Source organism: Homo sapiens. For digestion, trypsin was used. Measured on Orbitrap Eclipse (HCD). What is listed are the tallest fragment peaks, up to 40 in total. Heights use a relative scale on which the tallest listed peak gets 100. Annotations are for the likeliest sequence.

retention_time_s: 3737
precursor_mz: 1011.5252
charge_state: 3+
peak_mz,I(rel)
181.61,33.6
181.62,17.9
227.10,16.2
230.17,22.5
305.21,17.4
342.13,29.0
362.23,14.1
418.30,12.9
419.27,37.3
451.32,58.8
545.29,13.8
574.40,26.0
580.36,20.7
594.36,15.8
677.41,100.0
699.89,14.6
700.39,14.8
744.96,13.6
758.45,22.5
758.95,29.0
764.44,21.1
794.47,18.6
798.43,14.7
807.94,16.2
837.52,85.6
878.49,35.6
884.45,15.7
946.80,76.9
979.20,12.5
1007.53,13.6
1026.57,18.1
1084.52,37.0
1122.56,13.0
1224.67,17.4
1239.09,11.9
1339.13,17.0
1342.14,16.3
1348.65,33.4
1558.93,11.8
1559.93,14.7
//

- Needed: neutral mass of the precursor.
  First m/z − 1.00728, then × 3: 3031.554 Da.

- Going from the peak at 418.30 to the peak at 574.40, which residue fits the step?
  For a gap of 156.10, the match is arginine (R), with residue mass 156.10.

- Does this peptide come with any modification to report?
  Yes, it bears a TMTpro tag on the N-terminus, phosphorylation on S5 and a TMTpro tag on K23.

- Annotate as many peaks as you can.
  * 451.32 = y1 +K[TMTpro]
* 580.36 = y2 +E
* 677.41 = y3 +P
* 764.44 = y4 +S
* 878.49 = y6 +GG
* 1007.53 = y7 +E
* 1122.56 = y8 +D
* 1348.65 = y10 +PE
* 418.30 = b1 +[TMTpro]-L
* 574.40 = b2 +R
* 545.29 = b7^2+
* 699.89 = b10^2+ +PVL
* 837.52 = b5-H3PO4
* 419.27 = b5-H3PO4^2+
* 594.36 = b9-H3PO4^2+
* 758.45 = b12-H3PO4^2+
* 798.43 = b12-H2O^2+
* 227.10 = internal PE
* 342.13 = internal PED
* 305.21 = cleaved tag
* 700.39 = b10^2+ isotope
* 758.95 = b12-H3PO4^2+ isotope

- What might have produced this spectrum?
  [TMTpro]-LRPPS[Phospho]PGPVLSQAPEDEGGSPEK[TMTpro]
Confidence: 0.99